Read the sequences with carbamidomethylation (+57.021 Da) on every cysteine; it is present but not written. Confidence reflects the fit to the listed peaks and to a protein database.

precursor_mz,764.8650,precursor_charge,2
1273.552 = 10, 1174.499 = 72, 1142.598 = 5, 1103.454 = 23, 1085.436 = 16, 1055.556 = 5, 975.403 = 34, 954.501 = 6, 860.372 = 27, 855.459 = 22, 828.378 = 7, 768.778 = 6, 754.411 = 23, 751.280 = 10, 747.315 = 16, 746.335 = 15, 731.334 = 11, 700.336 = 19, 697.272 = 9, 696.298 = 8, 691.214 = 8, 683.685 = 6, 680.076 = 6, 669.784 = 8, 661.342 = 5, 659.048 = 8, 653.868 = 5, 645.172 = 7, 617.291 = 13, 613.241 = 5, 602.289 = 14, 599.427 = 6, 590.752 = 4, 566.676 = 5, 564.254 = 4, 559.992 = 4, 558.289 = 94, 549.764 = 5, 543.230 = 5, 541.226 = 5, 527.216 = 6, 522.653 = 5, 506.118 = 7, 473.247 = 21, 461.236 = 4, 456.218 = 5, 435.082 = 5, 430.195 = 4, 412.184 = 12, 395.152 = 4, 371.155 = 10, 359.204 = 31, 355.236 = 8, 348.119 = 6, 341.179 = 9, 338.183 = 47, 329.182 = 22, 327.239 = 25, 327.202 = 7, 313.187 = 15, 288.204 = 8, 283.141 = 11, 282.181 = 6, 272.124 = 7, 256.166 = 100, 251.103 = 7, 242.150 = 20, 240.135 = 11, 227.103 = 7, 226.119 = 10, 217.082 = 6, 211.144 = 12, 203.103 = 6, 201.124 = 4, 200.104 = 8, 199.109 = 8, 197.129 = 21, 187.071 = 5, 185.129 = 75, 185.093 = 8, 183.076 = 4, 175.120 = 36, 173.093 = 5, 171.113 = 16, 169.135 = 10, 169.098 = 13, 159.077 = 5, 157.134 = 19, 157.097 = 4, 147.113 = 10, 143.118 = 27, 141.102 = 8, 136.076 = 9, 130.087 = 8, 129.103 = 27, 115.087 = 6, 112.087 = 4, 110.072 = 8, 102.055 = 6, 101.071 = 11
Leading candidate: LAAVAQDEEENPSR [very high]
Explained intensity: 40%
Backbone bonds with an ion: 11 of 13
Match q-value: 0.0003
Protein: RANBP2-like and GRIP domain-containing protein 8 (RGPD8, O14715)
Position in protein: 1749-1762
Species: Homo sapiens
Peak assignments: 175.12 (y1); 359.20 (y3); 473.25 (y4); 602.29 (y5); 731.33 (y6); 860.37 (y7); 975.40 (y8); 1103.45 (y9); 1174.50 (y10); 185.13 (b2); 256.17 (b3); 355.24 (b4); 456.22 (y4-NH3); 543.23 (y9-H2O 2+); 157.13 (a2); 327.24 (a4); 242.15 (int(AAV)); 313.19 (int(AAVA)); 101.07 (imm(Q)); 102.06 (imm(E)); 112.09 (imm(R-NH3))

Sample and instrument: Origin (species): Homo sapiens. The sample: strain: HCT116 RAD21-mAID-mClover OsTIR1; material: chromatin-bound protein immunoprecipitate. Cleaved with trypsin. MS instrument: Q Exactive. The software merged each recognised isotope cluster into one peak at charge 1.